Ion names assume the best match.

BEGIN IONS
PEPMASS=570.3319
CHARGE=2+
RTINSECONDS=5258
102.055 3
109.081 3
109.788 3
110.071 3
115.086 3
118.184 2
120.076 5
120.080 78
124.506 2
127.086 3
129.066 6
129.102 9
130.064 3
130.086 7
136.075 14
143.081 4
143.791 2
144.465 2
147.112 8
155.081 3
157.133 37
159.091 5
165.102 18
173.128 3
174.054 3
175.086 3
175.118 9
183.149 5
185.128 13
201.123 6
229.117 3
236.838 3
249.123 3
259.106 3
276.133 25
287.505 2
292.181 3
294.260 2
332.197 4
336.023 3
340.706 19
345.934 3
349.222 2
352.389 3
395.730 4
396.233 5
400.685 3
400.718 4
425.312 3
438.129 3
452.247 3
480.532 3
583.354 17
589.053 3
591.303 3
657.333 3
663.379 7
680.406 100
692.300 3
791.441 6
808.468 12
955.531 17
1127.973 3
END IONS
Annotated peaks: y1 +R (175.118) | y5 (583.354) | y5²⁺ (292.181) | y6 +P (680.406) | y6²⁺ (340.706) | y7 +Q (808.468) | y8 +F (955.531) | b2 +AI (185.128) | b3 +F (332.197) | y6-NH3 (663.379) | y7-NH3 (791.441) | y7-H2O²⁺ (395.730) | a2 (157.133) | int FQ (276.133) | Imm-F (120.080)
Candidates:
1. AIFQPPTPIR (secure, 99%)
Modified residues: none; Formula: C54H86N14O13; Monoisotopic mass: 1138.6499 Da; Error: -0.6 ppm; Explained intensity: 64%; Bonds covered: 5 of 9; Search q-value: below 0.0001

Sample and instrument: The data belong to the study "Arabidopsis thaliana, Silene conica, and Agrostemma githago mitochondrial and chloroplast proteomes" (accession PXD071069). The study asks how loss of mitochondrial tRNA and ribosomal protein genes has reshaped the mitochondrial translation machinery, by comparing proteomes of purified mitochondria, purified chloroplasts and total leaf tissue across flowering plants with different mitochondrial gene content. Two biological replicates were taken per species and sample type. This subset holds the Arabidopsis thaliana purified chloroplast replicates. Sample details: organism: Arabidopsis thaliana; strain: Col-0; material: purified chloroplasts from rosette leaves; time: about 9 weeks after sowing; medium: potting mix, short day (10 h light); extract: PreOmics iST lysis, S-trap tryptic digest. Proteins were subjected to digestion with trypsin. Mass spectrometer Q Exactive HF, fragmentation HCD.